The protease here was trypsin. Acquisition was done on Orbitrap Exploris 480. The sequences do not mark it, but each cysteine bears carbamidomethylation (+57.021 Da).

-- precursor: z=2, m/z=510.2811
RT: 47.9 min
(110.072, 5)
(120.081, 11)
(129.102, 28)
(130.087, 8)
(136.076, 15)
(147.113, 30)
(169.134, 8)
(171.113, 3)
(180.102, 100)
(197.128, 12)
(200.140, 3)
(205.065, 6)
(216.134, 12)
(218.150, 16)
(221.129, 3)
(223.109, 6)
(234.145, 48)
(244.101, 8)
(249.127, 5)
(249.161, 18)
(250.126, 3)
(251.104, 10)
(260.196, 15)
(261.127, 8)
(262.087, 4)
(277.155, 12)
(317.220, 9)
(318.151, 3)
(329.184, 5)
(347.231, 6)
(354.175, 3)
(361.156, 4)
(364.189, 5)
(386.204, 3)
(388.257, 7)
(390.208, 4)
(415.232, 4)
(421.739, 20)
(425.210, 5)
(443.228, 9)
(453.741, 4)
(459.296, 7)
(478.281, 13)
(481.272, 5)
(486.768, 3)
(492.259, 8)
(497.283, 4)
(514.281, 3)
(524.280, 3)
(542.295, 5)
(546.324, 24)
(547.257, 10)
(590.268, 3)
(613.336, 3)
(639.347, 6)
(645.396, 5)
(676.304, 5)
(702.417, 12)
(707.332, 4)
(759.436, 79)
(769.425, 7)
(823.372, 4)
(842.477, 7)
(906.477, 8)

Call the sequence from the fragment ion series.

Precursor m/z = 510.2811, charge = 2+, neutral mass = 1018.548 Da.

The y ions, taken from the C-terminus, build up from water plus a proton (19.018):
y1 147.113: +128.095 = K
y2 218.150: +71.037 = A
y3 317.220: +99.070 = V
y4 388.257: +71.037 = A
y5 459.296: +71.039 = A
y6 546.324: +87.028 = S
y7 645.396: +99.072 = V
y8 702.417: +57.021 = G
y9 759.436: +57.019 = G
y10 906.477: +147.041 = M(+15.99)
What remains between the final y ion and the whole peptide (MH+)? 113.08 = L/I

Start at 1.007 (a proton) and follow the b series from the N-terminus:
b2 261.127: +260.120 = a gap, perhaps L/I + M(+15.99), or P + Y
b3 318.151: +57.024 = G

The peptide LM(ox)GGVSAAVAK is the match, with a theoretical mass of 1018.548 Da. These steps cannot tell L from I.

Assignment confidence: secure, 99%
Peak labels: {"759.436": "y9", "147.113": "y1", "129.102": "y1-H2O", "546.324": "y6", "421.739": "y10-CH4SO^2", "218.150": "y2", "478.281": "p-CH4SO^2", "197.128": "b2-CH4SO", "702.417": "y8", "317.220": "y3", "261.127": "b2", "906.477": "y10", "130.087": "y1-NH3", "842.477": "y10-CH4SO", "388.257": "y4", "459.296": "y5", "639.347": "b8-CH4SO", "329.184": "internal VSAA", "645.396": "y7", "453.741": "y10^2", "361.156": "internal M(ox)GGV", "262.087": "internal M(ox)GG", "318.151": "b3", "200.140": "y2-H2O"}